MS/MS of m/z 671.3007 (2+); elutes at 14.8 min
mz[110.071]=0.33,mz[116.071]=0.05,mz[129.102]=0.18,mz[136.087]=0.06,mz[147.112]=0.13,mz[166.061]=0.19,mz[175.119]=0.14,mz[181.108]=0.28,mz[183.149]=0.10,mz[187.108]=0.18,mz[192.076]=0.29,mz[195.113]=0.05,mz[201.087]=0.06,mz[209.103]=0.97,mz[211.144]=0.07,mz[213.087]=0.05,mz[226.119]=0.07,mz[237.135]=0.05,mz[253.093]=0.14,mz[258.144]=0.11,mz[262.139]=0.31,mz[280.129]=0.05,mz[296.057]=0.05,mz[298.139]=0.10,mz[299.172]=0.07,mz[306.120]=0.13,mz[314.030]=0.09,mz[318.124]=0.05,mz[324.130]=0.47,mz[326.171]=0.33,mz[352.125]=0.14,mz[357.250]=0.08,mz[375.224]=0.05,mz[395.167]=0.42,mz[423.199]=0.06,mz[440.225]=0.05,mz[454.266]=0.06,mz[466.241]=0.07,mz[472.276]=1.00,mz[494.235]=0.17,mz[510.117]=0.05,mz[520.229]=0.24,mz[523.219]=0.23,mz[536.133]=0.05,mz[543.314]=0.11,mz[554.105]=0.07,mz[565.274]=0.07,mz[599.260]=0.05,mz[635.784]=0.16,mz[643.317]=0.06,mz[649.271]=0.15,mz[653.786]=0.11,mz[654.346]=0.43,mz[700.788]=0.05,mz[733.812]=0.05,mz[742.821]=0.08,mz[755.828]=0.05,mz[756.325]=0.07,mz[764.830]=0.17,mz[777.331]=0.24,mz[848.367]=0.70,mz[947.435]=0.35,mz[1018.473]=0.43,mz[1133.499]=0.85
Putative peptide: AHDAVAQEGQC(cam)R, probability 99%
Monoisotopic mass: 1340.5891 Da
Share of listed intensity explained: 54%
Backbone bonds with an ion: 9 of 11
Termini: one end was not made by the enzyme
Marked peaks: 175.119 -> y1; 520.229 -> y4; 649.271 -> y5; 777.331 -> y6; 848.367 -> y7; 947.435 -> y8; 1018.473 -> y9; 1133.499 -> y10; 635.784 -> y11^2; 209.103 -> b2; 324.130 -> b3; 395.167 -> b4; 494.235 -> b5; 565.274 -> b6; 318.124 -> y2-NH3; 306.120 -> b3-H2O; 181.108 -> a2; 466.241 -> a5; 253.093 -> internal-HD; 299.172 -> internal-VAQ; 423.199 -> internal-HDAV; 110.071 -> immonium H

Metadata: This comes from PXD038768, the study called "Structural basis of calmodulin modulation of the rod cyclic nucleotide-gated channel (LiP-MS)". Species sampled: Bos taurus. Recorded for this sample: material: rod outer segment membranes. Protein cleavage by trypsin. Run on Orbitrap Exploris 480, fragmented with HCD.